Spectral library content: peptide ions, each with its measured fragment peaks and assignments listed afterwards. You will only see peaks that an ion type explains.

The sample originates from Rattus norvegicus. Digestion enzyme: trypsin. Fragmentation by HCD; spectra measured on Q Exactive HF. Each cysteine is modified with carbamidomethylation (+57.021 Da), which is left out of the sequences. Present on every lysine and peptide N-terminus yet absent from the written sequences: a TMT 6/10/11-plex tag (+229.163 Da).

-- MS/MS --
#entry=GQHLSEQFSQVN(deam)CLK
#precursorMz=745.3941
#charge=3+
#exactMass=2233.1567
       mz   rel_int     label
=============================
  101.072        20 Q immonium
  110.072        64 H immonium
  120.081        15 F immonium
  230.171        21 cleaved tag
  276.658        14     b3 2+
  333.201         9     b4 2+
  376.276        46        y1
  376.718        16     b5 2+
  415.250         8        b2
  432.239        11     y5 2+
  441.239        14     b6 2+
  489.360        28        y2
  505.267        72     b7 2+
  552.307        34        b3
  578.802        24     b8 2+
  622.320        16     b9 2+
  649.394        44        y3
  665.397        23        b4
  686.349        26    b10 2+
  752.427        14        b5
  764.419       100        y4
  863.490        45        y5
  881.470        15        b6
  974.516        10    y6-NH3
 1009.519        14        b7
 1078.590        18        y7
 1225.636        11        y8
 1226.619         7    b9-NH3
Confidence: 0.99

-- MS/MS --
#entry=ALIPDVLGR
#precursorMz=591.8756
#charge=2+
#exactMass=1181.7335
       mz   rel_int     label
=============================
  112.087         5 R-NH3 immonium
  158.092        12    y1-NH3
  171.114         2 internal LG
  175.119        35        y1
  213.087         6 internal PD
  215.114        14    y2-NH3
  230.171        40 cleaved tag
  232.139         4        y2
  273.213        12        a1
  301.207        33        b1
  312.157         7 internal PDV
  328.198         8    y3-NH3
  345.226         6        y3
  386.298         6        a2
  414.292        52        b2
  425.241         4 internal IPDV
  427.270         2    y4-NH3
  444.294       100        y4
  499.382         7        a3
  527.376        62        b3
  639.347         4    y6-NH3
  656.373        34        y6
  739.456        70        b5
  769.463        11        y7
  838.526        18        b6
  882.539        17        y8
  951.607         5        b7
Confidence: 0.99